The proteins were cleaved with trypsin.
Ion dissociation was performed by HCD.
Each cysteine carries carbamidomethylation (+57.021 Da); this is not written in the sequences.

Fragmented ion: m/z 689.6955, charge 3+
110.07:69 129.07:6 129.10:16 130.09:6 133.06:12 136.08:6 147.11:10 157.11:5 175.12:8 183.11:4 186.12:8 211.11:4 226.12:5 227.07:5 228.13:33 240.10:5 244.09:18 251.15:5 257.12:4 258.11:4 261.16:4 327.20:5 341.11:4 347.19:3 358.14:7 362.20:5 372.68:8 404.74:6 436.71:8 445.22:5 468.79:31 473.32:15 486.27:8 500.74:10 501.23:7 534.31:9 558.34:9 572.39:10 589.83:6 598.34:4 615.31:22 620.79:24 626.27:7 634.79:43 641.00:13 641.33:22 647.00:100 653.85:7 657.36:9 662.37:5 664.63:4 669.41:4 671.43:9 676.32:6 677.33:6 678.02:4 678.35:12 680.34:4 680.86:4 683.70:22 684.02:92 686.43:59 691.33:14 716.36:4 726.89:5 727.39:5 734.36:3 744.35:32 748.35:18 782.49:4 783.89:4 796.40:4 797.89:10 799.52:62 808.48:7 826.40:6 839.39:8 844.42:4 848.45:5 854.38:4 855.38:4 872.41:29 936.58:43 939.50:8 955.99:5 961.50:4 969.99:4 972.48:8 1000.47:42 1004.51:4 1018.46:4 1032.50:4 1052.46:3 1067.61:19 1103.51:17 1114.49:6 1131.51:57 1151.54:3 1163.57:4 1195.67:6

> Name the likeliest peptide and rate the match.
1) RSELEEQQMHLNVGLRK	near certain

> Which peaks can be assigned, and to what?
imm. H at 110.07 | y1-H2O at 129.10 | y1-NH3 at 130.09 | y1 at 147.11 | internal LN at 228.13 | internal EQ-H2O at 240.10 | internal HL at 251.15 | internal QQ at 257.12 | internal EQ at 258.11 | internal LNV at 327.20 | b6²⁺ at 372.68 | b7²⁺ at 436.71 | y8²⁺ at 468.79 | y4 at 473.32 | b4 at 486.27 | b8²⁺ at 500.74 | y9²⁺ at 534.31 | y5 at 572.39 | y10-NH3²⁺ at 589.83 | y10²⁺ at 598.34 | b5 at 615.31 | b10-NH3²⁺ at 626.27 | b10²⁺ at 634.79 | y11-NH3²⁺ at 653.85 | y11²⁺ at 662.37 | y6-NH3 at 669.41 | precursor-H2O³⁺ at 683.70 | precursor-NH3³⁺ at 684.02 | y6 at 686.43 | b11²⁺ at 691.33 | a6 at 716.36 | y12²⁺ at 726.89 | y12²⁺+i at 727.39 | b6 at 744.35 | b12²⁺ at 748.35 | y7-NH3 at 782.49 | b13²⁺ at 797.89 | y7 at 799.52 | b14²⁺ at 826.40 | a7 at 844.42 | b7-NH3 at 855.38 | b7 at 872.41 | y8 at 936.58 | y16²⁺ at 955.99 | a8 at 972.48 | b8 at 1000.47 | y9 at 1067.61 | a9 at 1103.51 | b9-NH3 at 1114.49 | b9 at 1131.51 | y10 at 1195.67